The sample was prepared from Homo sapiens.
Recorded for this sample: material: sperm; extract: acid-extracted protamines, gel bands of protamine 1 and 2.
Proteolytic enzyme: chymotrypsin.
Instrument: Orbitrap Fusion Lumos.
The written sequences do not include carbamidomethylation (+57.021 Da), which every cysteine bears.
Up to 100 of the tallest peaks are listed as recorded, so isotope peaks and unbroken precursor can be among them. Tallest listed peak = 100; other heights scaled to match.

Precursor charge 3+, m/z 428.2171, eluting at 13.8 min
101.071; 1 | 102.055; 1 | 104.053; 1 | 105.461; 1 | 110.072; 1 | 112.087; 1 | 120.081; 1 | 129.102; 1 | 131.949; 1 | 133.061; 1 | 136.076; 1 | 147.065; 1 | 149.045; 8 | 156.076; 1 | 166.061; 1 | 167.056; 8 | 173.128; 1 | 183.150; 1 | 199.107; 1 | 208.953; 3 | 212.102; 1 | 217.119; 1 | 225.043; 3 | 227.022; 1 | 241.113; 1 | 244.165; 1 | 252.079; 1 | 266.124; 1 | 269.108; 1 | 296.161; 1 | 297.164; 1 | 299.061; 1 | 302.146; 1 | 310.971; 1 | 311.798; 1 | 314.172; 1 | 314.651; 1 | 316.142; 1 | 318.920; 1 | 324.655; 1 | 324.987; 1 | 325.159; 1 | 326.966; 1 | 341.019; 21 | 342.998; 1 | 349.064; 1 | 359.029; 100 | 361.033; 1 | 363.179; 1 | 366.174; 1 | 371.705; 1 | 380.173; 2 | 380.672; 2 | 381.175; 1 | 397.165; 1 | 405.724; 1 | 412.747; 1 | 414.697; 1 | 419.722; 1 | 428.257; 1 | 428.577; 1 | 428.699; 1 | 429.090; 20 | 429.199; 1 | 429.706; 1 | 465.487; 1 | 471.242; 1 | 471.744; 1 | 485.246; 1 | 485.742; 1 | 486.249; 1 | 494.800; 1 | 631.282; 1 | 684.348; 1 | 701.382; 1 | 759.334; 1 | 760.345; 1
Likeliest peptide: MHQPHQPLPPT (0.90)
PTMs: none; Elemental formula: C57H87N17O15S; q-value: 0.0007; From protein: Beta-casein (CSN2, P02666); Protein positions: 159-169; Organism: Bos taurus; Residues the ladder does not order: M1-H2, P4-H5, P7-L8, P10-T11
Fragment assignments: 217.119 [y2] | 314.172 [y3] | 269.108 [b2] | 397.165 [b3] | 631.282 [b5] | 316.142 [b5(2+)] | 759.334 [b6] | 380.173 [b6(2+)] | 485.246 [b8(2+)] | 102.055 [y1-18] | 199.107 [y2-18] | 296.161 [y3-18] | 241.113 [a2] | 101.071 [immonium Q] | 104.053 [immonium M] | 110.072 [immonium H] | 297.164 [y3-18+i] | 380.672 [b6(2+)+i] | 381.175 [b6(2+)+2i]